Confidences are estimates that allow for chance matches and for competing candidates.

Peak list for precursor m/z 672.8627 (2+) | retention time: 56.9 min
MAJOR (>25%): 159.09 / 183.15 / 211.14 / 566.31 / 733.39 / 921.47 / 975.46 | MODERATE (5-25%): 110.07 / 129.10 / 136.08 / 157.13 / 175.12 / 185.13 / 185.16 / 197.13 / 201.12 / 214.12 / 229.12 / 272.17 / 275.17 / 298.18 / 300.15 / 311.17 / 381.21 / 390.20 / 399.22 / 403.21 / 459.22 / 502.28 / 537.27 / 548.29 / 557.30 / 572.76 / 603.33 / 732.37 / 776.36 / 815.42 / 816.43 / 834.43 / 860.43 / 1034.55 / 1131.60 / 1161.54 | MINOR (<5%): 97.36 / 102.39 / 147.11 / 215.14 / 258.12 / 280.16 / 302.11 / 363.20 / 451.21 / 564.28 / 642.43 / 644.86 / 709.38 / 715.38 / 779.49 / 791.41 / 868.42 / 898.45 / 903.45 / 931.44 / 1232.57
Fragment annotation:
y1: 147.11
y3: 275.17
y4: 390.20
y5: 537.27
y7: 733.39
y8: 834.43
y9: 921.47
y10: 1034.55
y11: 1131.60
y11²⁺: 566.31
b3: 214.12
b4: 311.17
y1-H2O: 129.10
y2-NH3: 201.12
y7-H2O: 715.38
y8-H2O: 816.43
y9-H2O: 903.45
y11-H2O²⁺: 557.30
PI-CO internal: 183.15
VP internal: 197.13
PI internal: 211.14
PIS-H2O internal: 280.16
PIS internal: 298.18
PIST internal: 399.22
PVFD internal: 459.22
Interpretation: GGVPISTPVFDGAK 99%
Chemical formula: C61H97N15O19
Calculated monoisotopic mass: 1343.7085 Da
Explained intensity: 63%
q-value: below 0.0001
Order taken from the database: G1-V3, P8-V9, G12-A13
Likely interfering peptide: LAWDQETVMPR [z=2] - y1 175.12, b2 185.13, y2 272.17, y3 403.21, y4 502.28, y5 603.33, y6 732.37, y7 860.43, y8 975.46, y9 1161.54, y10 1232.57

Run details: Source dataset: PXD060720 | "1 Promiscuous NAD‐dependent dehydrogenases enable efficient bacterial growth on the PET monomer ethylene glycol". Derived from Paracoccus denitrificans SD1. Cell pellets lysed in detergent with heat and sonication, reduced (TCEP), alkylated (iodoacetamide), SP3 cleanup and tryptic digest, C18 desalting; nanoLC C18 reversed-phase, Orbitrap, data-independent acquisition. Recorded for this sample: material: cells. Digestion enzyme: trypsin. Fragment spectra were generated by HCD and measured on Orbitrap Exploris 480.